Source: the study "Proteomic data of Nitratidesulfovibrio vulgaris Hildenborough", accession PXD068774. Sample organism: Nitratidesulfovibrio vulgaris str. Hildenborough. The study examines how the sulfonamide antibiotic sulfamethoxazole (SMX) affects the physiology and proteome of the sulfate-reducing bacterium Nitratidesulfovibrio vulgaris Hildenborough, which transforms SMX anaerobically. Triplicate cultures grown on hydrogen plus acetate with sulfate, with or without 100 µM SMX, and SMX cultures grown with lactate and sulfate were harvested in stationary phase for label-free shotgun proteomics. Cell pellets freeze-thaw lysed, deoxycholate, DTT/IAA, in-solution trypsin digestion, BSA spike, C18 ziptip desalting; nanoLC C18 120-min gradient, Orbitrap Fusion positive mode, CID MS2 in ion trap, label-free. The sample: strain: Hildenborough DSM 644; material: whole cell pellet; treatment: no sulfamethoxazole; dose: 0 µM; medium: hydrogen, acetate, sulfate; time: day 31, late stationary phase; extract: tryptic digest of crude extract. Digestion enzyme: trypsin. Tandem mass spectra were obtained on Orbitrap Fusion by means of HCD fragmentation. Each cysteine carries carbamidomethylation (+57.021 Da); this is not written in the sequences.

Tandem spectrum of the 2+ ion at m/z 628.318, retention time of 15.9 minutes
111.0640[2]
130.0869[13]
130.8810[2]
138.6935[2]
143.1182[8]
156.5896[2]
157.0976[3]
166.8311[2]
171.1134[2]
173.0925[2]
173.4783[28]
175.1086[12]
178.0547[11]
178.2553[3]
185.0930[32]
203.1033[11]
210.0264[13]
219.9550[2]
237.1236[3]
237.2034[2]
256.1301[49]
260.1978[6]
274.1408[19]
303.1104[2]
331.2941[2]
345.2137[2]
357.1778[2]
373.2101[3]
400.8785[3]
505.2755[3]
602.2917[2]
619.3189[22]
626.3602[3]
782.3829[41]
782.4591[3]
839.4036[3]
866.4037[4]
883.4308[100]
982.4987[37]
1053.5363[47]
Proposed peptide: TTAVTYNTQTR, secure, 99%
Elemental formula: C52H86N16O20 | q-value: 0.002 | From protein: Type I secretion outer membrane protein, TolC family (DVU_1013, Q72DB6) | Observed mass: 1254.621 Da | Peptide ends: one end was not made by the enzyme | Residues the ladder does not order: T8-R11
Peaks accounted for:
143.1182,internal-AV-CO
171.1134,internal-AV
173.0925,internal-TA
175.1086,a2
185.0930,b2-H2O
203.1033,b2
256.1301,b3-H2O
274.1408,b3
345.2137,a4
373.2101,b4
505.2755,y4
602.2917,y5-NH3
619.3189,y5
782.3829,y6
866.4037,y7-NH3
883.4308,y7
982.4987,y8
1053.5363,y9